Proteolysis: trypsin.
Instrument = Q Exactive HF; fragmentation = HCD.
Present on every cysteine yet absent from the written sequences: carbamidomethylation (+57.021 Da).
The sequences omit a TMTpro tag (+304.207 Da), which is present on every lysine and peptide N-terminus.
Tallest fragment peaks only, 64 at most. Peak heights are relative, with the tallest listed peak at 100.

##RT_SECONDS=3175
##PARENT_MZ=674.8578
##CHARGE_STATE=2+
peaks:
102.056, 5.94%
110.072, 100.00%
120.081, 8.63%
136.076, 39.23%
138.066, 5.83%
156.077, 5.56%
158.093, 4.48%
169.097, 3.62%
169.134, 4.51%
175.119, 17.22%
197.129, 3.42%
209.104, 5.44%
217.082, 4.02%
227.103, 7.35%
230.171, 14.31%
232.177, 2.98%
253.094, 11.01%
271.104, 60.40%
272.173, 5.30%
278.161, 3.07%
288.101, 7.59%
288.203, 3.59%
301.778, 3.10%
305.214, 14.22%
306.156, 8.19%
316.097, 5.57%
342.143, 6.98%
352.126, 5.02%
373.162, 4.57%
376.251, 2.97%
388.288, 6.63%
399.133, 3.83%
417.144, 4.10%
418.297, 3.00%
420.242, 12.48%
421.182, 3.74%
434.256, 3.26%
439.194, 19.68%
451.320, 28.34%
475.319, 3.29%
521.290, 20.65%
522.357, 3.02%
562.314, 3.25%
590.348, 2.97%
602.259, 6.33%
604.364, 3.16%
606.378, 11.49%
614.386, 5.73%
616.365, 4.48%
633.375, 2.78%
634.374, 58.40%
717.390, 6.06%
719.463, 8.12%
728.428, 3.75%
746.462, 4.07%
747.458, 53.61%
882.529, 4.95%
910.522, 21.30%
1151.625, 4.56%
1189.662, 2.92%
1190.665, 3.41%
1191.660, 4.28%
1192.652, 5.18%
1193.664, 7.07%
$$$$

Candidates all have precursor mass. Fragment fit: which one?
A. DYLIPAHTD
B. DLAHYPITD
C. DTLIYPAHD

C (DTLIYPAHD). Ion matches (b and y): 1 for A, 2 for B and 9 for C.

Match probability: 99%
Marked peaks:
mz,ion
110.072,immonium H
136.076,immonium Y
169.097,internal PA
209.104,internal AH
253.094,y2-H2O
271.104,y2
305.214,cleaved tag
306.156,internal PAH
342.143,y3
420.242,b1
421.182,y4-H2O
439.194,y4
521.290,b2
602.259,y5
606.378,a3
616.365,b3-H2O
634.374,b3
719.463,a4
747.458,b4
882.529,a5
910.522,b5